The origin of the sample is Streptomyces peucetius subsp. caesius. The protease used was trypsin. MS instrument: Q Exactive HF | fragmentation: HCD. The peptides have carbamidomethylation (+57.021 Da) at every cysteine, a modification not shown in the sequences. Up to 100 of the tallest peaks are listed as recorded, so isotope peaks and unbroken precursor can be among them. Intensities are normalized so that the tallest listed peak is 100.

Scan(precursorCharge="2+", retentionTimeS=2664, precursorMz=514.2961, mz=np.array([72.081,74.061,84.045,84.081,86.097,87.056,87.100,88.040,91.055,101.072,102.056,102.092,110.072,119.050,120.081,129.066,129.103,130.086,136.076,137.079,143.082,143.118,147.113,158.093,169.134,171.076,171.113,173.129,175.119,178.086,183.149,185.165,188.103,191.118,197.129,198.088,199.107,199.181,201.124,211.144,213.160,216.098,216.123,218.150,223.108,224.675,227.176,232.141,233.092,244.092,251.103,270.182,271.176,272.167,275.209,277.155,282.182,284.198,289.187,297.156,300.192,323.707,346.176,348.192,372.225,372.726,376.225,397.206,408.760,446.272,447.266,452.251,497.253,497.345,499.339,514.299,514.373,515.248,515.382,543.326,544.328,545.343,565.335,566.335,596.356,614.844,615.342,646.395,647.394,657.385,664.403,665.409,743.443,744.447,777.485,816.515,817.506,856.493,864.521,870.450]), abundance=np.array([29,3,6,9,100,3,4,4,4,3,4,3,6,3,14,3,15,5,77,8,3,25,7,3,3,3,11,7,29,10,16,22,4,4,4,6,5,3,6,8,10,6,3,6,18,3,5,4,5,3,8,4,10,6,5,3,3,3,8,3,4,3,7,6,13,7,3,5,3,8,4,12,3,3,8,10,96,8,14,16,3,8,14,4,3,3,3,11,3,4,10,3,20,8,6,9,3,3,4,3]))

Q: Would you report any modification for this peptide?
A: No, none to report.

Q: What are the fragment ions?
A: 147.113 y1+, 218.150 y2+, 289.187 y3+, 452.251 y4+, 565.335 y5+, 664.403 y6+, 777.485 y7+, 864.521 y8+, 251.103 b2+, 129.103 y1-H2O+, 130.086 y1-NH3+, 201.124 y2-NH3+, 271.176 y3-H2O+, 233.092 b2-H2O+, 346.176 b3-H2O+, 223.108 a2+, 514.299 prec++, 282.182 internal-SLV-H2O, 300.192 internal-SLV, 348.192 internal-IYA, 376.225 internal-VIY, 72.081 imm. V, 84.081 imm. K-NH3, 86.097 imm. L/I, 136.076 imm. Y, 87.100 imm. L/I isotope, 137.079 imm. Y isotope, 566.335 y5+ isotope, 665.409 y6+ isotope

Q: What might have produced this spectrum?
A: YSLVIYAAK
Probability correct: 0.99
Could also be: none close

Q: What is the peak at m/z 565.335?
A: Peak at m/z 565.335, assigned y5+: the last 5 residues (IYAAK), charge 1+.

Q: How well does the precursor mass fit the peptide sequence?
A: Error in ppm: +2.6 (calculated m/z 514.2948).

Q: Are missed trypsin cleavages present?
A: No, none.

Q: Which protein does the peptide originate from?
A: DNA-directed RNA polymerase subunit omega (rpoZ, A0ABY6I260), residues 27 to 35.